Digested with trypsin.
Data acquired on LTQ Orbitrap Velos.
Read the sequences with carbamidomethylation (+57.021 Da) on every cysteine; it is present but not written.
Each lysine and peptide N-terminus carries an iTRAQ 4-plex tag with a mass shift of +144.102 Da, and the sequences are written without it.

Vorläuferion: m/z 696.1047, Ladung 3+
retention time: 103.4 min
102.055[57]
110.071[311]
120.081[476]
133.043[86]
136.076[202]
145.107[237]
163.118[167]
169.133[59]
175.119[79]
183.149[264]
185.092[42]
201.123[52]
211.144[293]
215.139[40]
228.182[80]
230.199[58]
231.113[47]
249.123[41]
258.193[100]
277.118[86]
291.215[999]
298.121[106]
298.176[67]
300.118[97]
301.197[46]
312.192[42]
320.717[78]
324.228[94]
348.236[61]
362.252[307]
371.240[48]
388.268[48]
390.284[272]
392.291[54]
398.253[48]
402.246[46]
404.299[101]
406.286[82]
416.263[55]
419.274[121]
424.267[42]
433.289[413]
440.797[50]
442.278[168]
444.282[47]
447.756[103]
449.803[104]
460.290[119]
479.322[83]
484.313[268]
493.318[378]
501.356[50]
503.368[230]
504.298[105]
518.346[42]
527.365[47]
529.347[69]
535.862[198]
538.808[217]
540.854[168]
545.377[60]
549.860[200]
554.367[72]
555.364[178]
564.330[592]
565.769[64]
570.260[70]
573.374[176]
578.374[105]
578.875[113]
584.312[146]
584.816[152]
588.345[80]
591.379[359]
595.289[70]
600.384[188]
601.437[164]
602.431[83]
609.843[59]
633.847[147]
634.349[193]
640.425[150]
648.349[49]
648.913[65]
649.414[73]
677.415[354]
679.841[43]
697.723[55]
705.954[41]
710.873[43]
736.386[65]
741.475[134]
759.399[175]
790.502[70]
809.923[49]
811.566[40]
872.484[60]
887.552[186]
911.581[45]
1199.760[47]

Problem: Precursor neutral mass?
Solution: 2085.292 Da, which is the difference m/z − 1.00728 multiplied by 3.

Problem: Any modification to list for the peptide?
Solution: No, none.

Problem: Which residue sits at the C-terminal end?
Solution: Lysine, i.e. K.

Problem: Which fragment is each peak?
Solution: y1 +K at 291.215, y2 +A at 362.252, y3 +A at 433.289, y4 +M at 564.330, y5 +I at 677.415, y6 +L at 790.502, y7 +P at 887.552, y7++ at 444.282, b1 +L at 258.193, b5 at 811.566, b5++ at 406.286, b6++ +S at 449.803, b7++ +S at 493.318, b8++ +L at 549.860, b9 +T at 1199.760, b9++ at 600.384, b10++ +P at 648.913, y3-NH3 at 416.263, b6-H2O++ at 440.797, b7-H2O++ at 484.313, b8-H2O++ at 540.854, b9-H2O++ at 591.379, a1 at 230.199, internal PLS at 298.176, internal LTP at 312.192, internal PLI at 324.228, intact tag at 145.107, b10++ isotope at 649.414

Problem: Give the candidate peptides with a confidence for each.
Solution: LAKPLSSLTPLIMAAK - very strong

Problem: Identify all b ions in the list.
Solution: b1, b5, b6, b7, b8, b9 and b10.

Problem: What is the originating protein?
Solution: Serine/threonine-protein kinase PAK 2 (PAK2, Q13177), residues 502 to 517.

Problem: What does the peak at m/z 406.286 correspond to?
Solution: At m/z 406.286 the ion is b5++, which denotes the first 5 residues (LAKPL), charge 2+.